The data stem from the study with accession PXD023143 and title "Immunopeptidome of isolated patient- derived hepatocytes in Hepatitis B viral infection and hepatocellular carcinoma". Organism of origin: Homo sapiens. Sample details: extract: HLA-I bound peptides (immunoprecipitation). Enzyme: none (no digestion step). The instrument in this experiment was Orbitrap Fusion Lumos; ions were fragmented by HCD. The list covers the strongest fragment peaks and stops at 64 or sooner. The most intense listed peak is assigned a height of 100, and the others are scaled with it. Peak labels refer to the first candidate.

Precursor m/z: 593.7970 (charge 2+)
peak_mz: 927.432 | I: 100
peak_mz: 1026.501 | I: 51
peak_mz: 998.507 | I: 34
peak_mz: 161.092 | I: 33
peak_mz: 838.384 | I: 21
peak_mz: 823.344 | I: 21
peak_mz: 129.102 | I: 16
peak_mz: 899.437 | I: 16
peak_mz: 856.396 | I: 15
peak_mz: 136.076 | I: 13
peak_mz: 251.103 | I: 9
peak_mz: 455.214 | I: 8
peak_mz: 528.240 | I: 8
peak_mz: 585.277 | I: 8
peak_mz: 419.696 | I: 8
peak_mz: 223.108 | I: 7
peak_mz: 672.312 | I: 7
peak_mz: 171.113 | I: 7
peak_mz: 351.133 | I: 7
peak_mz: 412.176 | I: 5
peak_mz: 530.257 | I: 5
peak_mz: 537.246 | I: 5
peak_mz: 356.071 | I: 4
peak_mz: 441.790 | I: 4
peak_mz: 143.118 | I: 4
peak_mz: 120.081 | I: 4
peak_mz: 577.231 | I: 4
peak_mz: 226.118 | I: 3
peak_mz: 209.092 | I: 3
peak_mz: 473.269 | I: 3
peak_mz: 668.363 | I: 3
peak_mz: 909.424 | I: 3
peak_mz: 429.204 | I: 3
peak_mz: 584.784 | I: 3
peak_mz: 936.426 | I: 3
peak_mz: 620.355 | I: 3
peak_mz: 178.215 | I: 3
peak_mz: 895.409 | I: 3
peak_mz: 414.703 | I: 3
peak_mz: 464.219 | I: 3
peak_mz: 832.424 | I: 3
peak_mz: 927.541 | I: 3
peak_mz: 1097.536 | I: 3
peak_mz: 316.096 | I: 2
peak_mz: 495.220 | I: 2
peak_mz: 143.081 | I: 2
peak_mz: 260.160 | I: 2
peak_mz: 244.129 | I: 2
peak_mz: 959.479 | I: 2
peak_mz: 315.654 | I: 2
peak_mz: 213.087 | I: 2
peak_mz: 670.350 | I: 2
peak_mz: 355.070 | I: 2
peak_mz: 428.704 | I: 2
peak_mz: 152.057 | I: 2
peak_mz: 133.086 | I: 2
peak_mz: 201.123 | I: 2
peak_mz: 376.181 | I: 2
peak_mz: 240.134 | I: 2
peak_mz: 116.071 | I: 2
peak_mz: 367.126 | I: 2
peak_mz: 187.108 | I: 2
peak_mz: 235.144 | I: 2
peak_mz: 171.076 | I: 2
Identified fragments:
136.08: imm(Y)
143.08: y2-H2O
143.12: internal-AV-CO
161.09: y2
171.11: internal-AV
209.09: b2
260.16: y3
376.18: b7-H2O^2
419.70: b8-H2O^2
428.70: b8^2
455.21: b9-H2O^2
464.22: b9^2
585.28: b5
672.31: b6
838.38: b8-H2O
856.40: b8
899.44: a9
909.42: b9-H2O
927.43: b9
998.51: a10
1026.50: b10
1097.54: b11
Possible peptides: {"[-17.0265]-QPYGRSPSAVAA": "very high, 99%"}
Calculated monoisotopic mass: 1185.5778 Da
Mass error: +1.4 ppm
Matched intensity: 67%
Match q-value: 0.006
Protein match: AT-rich interactive domain-containing protein 1A (ARID1A, O14497)
Location: 152-163
Observed mass: 1185.579 Da